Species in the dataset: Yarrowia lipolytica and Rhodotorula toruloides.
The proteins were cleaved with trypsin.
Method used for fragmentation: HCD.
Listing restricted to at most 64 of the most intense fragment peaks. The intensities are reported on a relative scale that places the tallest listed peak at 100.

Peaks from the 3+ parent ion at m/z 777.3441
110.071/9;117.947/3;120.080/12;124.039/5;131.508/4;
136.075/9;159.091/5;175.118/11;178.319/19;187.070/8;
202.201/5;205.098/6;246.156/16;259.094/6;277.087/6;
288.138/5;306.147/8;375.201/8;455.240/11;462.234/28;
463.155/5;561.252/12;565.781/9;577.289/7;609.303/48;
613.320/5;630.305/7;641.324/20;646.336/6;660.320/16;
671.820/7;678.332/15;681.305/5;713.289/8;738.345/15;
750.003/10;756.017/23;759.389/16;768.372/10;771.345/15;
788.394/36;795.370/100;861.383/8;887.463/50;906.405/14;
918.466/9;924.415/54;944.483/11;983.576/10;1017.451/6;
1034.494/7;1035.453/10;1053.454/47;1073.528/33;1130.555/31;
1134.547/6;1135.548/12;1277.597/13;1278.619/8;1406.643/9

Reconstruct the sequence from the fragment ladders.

Neutral mass 2329.010 Da (precursor m/z 777.3441, 3+).

The y ions, taken from the C-terminus, build up from water plus a proton (19.018):
y1 175.118: +156.100 = R
y2 246.156: +71.038 = A
y3 375.201: +129.045 = E
y4 462.234: +87.033 = S
y5 609.303: +147.069 = F
y6 738.345: +129.042 = E
y7 795.370: +57.025 = G
y8 924.415: +129.045 = E
y9 1053.454: +129.039 = E
From the last y ion up to MH+: 1276.56 = residues left unassigned

Take a proton (1.007) as the start and read the b series from the N-terminus:
b ion 455.240: +454.233 = residues left unassigned
b ion 641.324: +186.084 = W
b ion 788.394: +147.070 = F
b ion 887.463: +99.069 = V
b ion 944.483: +57.020 = G
b ion 1073.528: +129.045 = E
b ion 1130.555: +57.027 = G
b ion 1277.597: +147.042 = M(+15.99)
b ion 1406.643: +129.046 = E

The steps fix {454.233}WFVGEGM(+15.99)EEGEFSEAR, where a mass stands for residues that they leave open.

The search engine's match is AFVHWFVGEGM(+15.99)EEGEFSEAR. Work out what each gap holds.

454.233 Da is AFVH, whose residues add up to 454.233.
Calculated mass 2329.011 Da; observed 2329.010 Da.

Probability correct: 0.99
Fragment assignments:
110.071  Imm-H
120.080  Imm-F
159.091  Imm-W
175.118  y1
246.156  y2
259.094  int. EE
277.087  int. M(+15.99)E
375.201  y3
455.240  b4
462.234  y4
463.155  int. EGM(+15.99)E
565.781  b10(2+)
609.303  y5
641.324  b5
713.289  y13-H2O(2+)
738.345  y6
756.017  precursor-CH4SO(3+)
771.345  precursor-H2O(3+)
788.394  b6
795.370  y7
861.383  b15(2+)
887.463  b7
906.405  y8-H2O
924.415  y8
944.483  b8
1035.453  y9-H2O
1053.454  y9
1073.528  b9
1130.555  b10
1277.597  b11
1406.643  b12